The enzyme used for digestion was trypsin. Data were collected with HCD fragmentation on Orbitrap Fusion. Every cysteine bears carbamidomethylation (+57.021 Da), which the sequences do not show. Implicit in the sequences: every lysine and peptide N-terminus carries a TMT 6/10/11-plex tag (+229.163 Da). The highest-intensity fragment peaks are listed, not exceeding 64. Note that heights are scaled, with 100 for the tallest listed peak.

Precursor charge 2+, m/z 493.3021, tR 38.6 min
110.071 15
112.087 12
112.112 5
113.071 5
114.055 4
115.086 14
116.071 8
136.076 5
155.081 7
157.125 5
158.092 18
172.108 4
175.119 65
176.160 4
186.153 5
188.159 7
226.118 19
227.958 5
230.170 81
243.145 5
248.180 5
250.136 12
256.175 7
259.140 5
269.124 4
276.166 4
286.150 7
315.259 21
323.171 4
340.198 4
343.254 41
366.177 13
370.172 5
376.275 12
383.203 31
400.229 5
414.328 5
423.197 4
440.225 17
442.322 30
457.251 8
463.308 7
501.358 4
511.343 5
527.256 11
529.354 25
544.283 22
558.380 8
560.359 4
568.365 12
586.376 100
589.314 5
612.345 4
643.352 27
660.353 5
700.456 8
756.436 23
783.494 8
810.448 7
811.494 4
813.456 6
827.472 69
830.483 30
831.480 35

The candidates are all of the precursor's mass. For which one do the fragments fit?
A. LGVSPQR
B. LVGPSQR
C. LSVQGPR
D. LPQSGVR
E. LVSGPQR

E
The b and y ion matches total 6 for A, 6 for B, 6 for C, 5 for D and 10 for E.

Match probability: 99%
Fragment ions: R-NH3 immonium at 112.087 | internal GP at 155.081 | y1-NH3 at 158.092 | y1 at 175.119 | internal PQ at 226.118 | tag ion at 230.170 | y2-NH3 at 286.150 | a1 at 315.259 | b1 at 343.254 | internal SGPQ at 370.172 | y3-NH3 at 383.203 | y3 at 400.229 | a2 at 414.328 | y4-NH3 at 440.225 | b2 at 442.322 | y4 at 457.251 | a3 at 501.358 | b3-H2O at 511.343 | y5-NH3 at 527.256 | b3 at 529.354 | y5 at 544.283 | a4 at 558.380 | b4-H2O at 568.365 | b4 at 586.376 | y6 at 643.352 | a6 at 783.494 | b6 at 811.494